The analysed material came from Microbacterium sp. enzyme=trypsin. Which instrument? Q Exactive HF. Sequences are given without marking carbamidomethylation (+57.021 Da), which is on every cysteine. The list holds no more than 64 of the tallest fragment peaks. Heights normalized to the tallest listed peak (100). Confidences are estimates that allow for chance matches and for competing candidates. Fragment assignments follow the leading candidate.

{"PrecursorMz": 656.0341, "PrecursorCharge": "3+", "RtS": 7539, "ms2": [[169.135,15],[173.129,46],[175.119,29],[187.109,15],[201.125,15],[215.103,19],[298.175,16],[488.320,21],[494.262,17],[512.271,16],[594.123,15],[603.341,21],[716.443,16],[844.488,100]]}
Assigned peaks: 844.488 = y8, 173.129 = VT-CO internal, 175.119 = y1, 603.341 = y5, 488.320 = y4, 215.103 = b2, 494.262 = b5-H2O, 512.271 = b5, 298.175 = PVT internal, 201.125 = VT internal, 187.109 = a2
Hits: {"VDPVTPIAETVGALDTLVR": 0.90}
Chemical formula: C87H148N22O29
Monoisotopic mass: 1965.0783 Da
Mass error: +1.1 ppm
Bond coverage: 6 of 18
Observed mass: 1965.080 Da
Residues the ladder does not order: V1-D2, P3-T5, P6-V11, G12-L14, T16-V18